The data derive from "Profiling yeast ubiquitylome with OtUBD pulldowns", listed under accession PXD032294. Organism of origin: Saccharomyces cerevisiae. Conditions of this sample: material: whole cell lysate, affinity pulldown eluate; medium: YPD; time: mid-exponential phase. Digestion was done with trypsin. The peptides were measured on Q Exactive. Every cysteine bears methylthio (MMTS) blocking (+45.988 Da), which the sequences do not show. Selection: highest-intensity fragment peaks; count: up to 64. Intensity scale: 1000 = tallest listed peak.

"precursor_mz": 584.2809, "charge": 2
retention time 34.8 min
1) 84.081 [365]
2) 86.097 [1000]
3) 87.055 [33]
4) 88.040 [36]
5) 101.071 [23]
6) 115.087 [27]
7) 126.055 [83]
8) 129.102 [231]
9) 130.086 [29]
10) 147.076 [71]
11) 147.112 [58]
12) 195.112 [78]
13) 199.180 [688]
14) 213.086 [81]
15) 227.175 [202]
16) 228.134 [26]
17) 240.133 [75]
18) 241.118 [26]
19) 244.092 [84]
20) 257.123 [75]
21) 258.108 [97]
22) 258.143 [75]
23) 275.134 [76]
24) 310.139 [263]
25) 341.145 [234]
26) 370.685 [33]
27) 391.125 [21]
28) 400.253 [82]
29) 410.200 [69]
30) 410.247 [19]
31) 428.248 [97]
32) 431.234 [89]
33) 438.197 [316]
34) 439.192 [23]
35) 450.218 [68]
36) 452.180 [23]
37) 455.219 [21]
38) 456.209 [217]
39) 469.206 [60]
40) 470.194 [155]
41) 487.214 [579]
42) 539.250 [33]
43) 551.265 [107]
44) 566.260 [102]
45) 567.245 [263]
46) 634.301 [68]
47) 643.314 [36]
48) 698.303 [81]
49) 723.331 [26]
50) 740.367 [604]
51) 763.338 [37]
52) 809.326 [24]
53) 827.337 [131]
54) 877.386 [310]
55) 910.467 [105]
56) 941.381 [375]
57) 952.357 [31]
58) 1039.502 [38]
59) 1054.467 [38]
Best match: LLNEM[Oxidation]TSSEK (0.99)
Formula: C47H82N12O20S; Monoisotopic mass: 1166.5489 Da; Error: -1.4 ppm; Explained intensity: 47%; Cleavages seen: 7 of 9; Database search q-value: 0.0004; From protein: Transcription elongation factor SPT6 (SPT6, P23615); Residues: 1346-1355; Precursor neutral mass: 1166.547 Da; Residues whose order the peaks leave open: S7-E9
Labelled peaks:
imm L/I 86.097
a2 199.180
y8 941.381
imm K-17 84.081
y8-64 877.386
y1-18 129.102
b2 227.175
y7 827.337
y5 551.265
y6 698.303
y2-18 258.143
y4 450.218
y6-64 634.301
y1 147.112
y9 1054.467
imm N 87.055
y1-17 130.086
y7-18 809.326
int NEM[Oxidation] 391.125